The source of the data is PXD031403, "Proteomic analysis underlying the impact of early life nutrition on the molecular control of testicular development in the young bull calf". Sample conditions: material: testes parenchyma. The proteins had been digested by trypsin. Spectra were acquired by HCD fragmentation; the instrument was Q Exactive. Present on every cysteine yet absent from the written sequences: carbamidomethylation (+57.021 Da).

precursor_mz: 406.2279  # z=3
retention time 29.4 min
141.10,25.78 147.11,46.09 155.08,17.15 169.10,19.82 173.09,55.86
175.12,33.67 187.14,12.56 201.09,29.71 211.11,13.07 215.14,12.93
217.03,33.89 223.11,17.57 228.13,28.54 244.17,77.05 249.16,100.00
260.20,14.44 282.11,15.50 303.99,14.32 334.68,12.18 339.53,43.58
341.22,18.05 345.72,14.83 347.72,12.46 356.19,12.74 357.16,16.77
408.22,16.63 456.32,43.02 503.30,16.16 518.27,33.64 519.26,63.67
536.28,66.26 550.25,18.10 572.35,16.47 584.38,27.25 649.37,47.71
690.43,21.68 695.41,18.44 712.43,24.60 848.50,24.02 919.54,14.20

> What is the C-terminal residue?
Lysine, symbol K.

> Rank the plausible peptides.
AEPASAPHPVLK [0.99]

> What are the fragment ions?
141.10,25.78 [?] 147.11,46.09 [y1] 155.08,17.15 [?] 169.10,19.82 [?] 173.09,55.86 [a2]
175.12,33.67 [?] 187.14,12.56 [?] 201.09,29.71 [b2] 211.11,13.07 [?] 215.14,12.93 [?]
217.03,33.89 [?] 223.11,17.57 [?] 228.13,28.54 [?] 244.17,77.05 [?] 249.16,100.00 [?]
260.20,14.44 [y2] 282.11,15.50 [?] 303.99,14.32 [?] 334.68,12.18 [?] 339.53,43.58 [y10^3+]
341.22,18.05 [?] 345.72,14.83 [y6^2+] 347.72,12.46 [?] 356.19,12.74 [?] 357.16,16.77 [?]
408.22,16.63 [?] 456.32,43.02 [y4] 503.30,16.16 [?] 518.27,33.64 [?] 519.26,63.67 [?]
536.28,66.26 [?] 550.25,18.10 [?] 572.35,16.47 [?] 584.38,27.25 [?] 649.37,47.71 [?]
690.43,21.68 [y6] 695.41,18.44 [?] 712.43,24.60 [?] 848.50,24.02 [y8] 919.54,14.20 [y9]